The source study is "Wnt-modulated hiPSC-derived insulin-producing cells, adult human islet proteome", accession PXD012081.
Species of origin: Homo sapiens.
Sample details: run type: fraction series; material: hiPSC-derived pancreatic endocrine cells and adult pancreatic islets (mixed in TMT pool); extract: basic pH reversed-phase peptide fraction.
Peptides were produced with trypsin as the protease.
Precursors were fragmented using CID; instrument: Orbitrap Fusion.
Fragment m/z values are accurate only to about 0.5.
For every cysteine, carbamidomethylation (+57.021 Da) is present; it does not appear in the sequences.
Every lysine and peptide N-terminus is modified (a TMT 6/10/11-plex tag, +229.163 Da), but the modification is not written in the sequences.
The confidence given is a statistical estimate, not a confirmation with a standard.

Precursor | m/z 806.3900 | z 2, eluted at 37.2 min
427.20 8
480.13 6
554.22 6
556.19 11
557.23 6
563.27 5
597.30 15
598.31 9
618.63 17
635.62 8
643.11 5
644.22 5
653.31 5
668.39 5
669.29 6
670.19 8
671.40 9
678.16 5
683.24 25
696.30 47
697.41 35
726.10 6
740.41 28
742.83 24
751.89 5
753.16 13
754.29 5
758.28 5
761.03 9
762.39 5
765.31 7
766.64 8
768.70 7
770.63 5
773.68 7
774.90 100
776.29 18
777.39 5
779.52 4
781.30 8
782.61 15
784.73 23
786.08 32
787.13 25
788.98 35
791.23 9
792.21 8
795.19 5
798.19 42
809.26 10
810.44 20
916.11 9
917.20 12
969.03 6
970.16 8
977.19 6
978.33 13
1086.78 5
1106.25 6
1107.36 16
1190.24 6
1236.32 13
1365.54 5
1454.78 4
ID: HTEVLPAEEEND
Probability: 70%
Alternative assignments: none
Explained peaks: 597.30 [b(3)], 668.39 [a(4)], 696.30 [b(4)], 781.30 [a(5)], 791.23 [b(5)-H2O], 798.19 [precursor-NH3^2], 809.26 [b(5)], 916.11 [y(8)]